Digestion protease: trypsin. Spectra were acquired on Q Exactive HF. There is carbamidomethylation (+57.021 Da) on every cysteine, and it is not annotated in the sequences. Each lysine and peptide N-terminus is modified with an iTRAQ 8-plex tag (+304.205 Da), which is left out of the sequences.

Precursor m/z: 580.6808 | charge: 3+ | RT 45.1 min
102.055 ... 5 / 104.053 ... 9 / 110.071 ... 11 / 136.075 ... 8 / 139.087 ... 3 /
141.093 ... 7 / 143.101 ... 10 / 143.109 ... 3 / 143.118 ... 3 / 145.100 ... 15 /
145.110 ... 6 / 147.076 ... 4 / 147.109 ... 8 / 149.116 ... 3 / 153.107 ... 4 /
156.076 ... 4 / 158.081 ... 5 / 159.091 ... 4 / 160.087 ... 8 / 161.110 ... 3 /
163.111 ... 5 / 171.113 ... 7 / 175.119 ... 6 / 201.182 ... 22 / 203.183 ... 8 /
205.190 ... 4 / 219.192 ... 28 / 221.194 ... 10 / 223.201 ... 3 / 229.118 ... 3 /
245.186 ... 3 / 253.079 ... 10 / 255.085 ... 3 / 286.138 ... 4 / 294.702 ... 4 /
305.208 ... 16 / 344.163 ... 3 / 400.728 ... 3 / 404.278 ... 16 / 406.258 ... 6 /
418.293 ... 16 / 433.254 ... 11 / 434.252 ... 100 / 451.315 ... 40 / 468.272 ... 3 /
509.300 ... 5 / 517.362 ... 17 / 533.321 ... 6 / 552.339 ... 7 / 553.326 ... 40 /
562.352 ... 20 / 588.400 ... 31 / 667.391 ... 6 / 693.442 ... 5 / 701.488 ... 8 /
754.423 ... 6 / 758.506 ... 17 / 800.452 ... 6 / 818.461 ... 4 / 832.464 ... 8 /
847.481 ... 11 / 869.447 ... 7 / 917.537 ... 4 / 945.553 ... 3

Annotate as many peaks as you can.
451.315,y1 +K
667.391,y3 +SE
754.423,y4 +S
869.447,y5 +D
404.278,b1 +V
517.362,b2 +L
588.400,b3 +A
701.488,b4 +I
758.506,b5 +G
562.352,y2-H2O
286.138,GLD internal
102.055,immonium E

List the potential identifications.
VLAIGLDSSEK (0.99)

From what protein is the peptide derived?
D-dopachrome decarboxylase (C7M84_012784, A0A423SXU3), residues 62 to 72; the same sequence is also encoded elsewhere (other genes: 1).

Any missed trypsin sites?
None.

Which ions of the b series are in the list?
b1, b2, b3, b4 and b5.

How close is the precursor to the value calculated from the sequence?
The mass error is -4.9 ppm, as the calculated m/z is 580.6836.